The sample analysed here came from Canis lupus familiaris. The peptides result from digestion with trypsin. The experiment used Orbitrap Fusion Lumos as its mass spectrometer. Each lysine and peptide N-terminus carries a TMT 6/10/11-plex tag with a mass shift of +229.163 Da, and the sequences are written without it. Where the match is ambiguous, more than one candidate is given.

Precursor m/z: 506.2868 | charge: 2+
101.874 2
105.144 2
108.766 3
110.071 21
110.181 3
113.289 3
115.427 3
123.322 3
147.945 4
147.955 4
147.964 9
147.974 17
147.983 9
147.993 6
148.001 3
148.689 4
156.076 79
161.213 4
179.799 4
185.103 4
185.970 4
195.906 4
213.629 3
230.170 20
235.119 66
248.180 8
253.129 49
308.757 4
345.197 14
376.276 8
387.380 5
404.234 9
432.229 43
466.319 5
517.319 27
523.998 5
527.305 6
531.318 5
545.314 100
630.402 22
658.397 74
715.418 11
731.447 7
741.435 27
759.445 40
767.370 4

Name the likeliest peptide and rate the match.
DSLITPH
Conf.: high, 98%

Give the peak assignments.
imm(H): 110.07
y1: 156.08
intact tag: 230.17
y2-H2O: 235.12
y2: 253.13
b1: 345.20
a2: 404.23
b2: 432.23
a3: 517.32
b3-H2O: 527.31
b3: 545.31
a4: 630.40
b4: 658.40
a5: 731.45
b5-H2O: 741.44
b5: 759.45

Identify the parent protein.
E3 SUMO-protein ligase RanBP2 (RANBP2, A0A8C0PI74), residues 2449 to 2455.

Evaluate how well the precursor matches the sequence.
Theory gives m/z 506.2873; the error is then -0.9 ppm.

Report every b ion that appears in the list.
b1, b2, b3, b4 and b5.

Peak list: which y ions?
y1 and y2.